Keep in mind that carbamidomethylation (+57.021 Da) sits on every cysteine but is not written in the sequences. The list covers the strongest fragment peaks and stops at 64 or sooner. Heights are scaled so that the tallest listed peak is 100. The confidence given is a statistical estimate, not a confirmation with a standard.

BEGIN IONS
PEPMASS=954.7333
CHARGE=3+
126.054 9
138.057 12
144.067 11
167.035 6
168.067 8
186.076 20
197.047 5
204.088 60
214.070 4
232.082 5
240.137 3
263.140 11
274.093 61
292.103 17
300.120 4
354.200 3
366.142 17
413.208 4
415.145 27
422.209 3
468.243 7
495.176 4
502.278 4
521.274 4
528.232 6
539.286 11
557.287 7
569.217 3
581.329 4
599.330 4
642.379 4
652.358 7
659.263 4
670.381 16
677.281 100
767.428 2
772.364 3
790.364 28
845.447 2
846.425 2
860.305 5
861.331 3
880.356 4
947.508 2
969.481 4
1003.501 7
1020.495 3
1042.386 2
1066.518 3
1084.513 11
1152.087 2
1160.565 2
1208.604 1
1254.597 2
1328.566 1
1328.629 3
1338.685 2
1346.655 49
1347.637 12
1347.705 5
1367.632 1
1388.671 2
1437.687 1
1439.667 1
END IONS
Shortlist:
  EGLASVLPSDDPF, carrying O-linked sugar of composition HexNAc3Hex2NeuAc2 (+1515.535 Da) at an undetermined site [very likely, 90%]
Measured neutral mass: 2861.178 Da
Fragment annotation: [(677.281, "y6"), (274.093, "oxonium NeuAc-H2O"), (204.088, "oxonium HexNAc"), (1346.655, "Y0"), (790.364, "y7"), (415.145, "int(PSDD)"), (186.076, "oxonium HexNAc-H2O"), (366.142, "oxonium HexHexNAc"), (292.103, "oxonium NeuAc"), (670.381, "b7"), (138.057, "oxonium HexNAc fragment"), (539.286, "b6-H2O"), (263.140, "y2"), (1084.513, "b11"), (144.067, "oxonium HexNAc fragment"), (168.067, "oxonium HexNAc-2H2O"), (557.287, "b6"), (652.358, "b7-H2O"), (642.379, "a7"), (659.263, "y6-H2O"), (300.120, "int(PSD)"), (969.481, "b10"), (1066.518, "b11-H2O"), (772.364, "y7-H2O"), (767.428, "b8"), (1160.565, "y11")]

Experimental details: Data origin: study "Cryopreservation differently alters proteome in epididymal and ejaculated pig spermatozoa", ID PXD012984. Organism(s): Sus scrofa domesticus. Sample conditions: material: spermatozoa. Digestion enzyme: trypsin. Instrument | TripleTOF 5600.